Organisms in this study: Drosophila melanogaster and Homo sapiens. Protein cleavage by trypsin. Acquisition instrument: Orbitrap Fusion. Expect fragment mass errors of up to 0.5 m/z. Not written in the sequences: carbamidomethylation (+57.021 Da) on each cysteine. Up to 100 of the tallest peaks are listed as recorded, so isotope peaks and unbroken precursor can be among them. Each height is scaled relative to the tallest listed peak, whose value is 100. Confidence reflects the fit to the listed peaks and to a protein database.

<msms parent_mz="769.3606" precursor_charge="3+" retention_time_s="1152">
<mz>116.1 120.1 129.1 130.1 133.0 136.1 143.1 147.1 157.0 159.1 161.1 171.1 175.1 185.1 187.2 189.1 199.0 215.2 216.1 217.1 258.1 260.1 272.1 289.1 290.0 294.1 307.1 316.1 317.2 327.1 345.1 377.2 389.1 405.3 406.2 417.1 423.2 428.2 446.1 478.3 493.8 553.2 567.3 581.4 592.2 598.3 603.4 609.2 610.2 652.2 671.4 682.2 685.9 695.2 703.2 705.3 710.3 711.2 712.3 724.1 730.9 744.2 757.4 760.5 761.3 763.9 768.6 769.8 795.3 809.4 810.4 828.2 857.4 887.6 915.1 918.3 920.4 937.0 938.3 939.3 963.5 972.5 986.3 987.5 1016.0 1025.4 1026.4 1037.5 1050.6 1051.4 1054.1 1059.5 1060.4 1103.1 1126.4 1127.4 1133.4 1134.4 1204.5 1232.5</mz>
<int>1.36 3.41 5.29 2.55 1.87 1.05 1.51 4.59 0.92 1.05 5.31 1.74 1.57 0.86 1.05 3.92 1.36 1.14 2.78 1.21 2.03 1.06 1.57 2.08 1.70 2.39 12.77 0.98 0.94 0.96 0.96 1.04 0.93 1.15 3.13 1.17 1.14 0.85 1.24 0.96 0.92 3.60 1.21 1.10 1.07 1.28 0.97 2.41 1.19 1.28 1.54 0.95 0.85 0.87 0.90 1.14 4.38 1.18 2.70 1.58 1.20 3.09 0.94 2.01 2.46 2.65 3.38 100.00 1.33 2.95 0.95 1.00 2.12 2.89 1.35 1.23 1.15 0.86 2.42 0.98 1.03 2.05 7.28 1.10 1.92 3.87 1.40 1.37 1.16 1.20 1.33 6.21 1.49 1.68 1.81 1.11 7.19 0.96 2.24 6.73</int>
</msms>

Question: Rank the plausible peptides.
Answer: TSSSDSSKPTTTTSEVTWEFK
Estimated confidence: near certain, 99%

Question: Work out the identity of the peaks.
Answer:
* 1059.5 = y19++
* 161.1 = a2+
* 129.1 = y1-H2O+
* 147.1 = y1+
* 710.3 = y5+
* 189.1 = b2+
* 1025.4 = y8+
* 120.1 = F immonium
* 809.4 = y6+
* 763.9 = y13++
* 938.3 = y7+
* 609.2 = y4+
* 294.1 = y2+
* 972.5 = y17++
* 258.1 = b3-H2O+
* 1016.0 = y18++
* 1126.4 = y9+
* 171.1 = b2-H2O+
* 1103.1 = y20++
* 1026.4 = y8+ 13C
* 915.1 = y16++
* 652.2 = b7+
* 610.2 = y4+ 13C
* 711.2 = y5+ 13C
* 920.4 = y7-H2O+
* 423.2 = y3+
* 1127.4 = y9+ 13C
* 592.2 = y4-NH3+
* 159.1 = W immonium
* 828.2 = y14++
* 939.3 = y7+ 13C
* 345.1 = b4-H2O+
* 478.3 = b5+
* 810.4 = y6+ 13C

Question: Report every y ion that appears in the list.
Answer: y1, y2, y3, y4, y5, y6, y7, y8, y9, y13, y14, y16, y17, y18, y19 and y20.

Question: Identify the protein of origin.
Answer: CD2 antigen cytoplasmic tail-binding protein 2 homolog (holn1, Q9VKV5, Drosophila melanogaster), residues 246 to 266.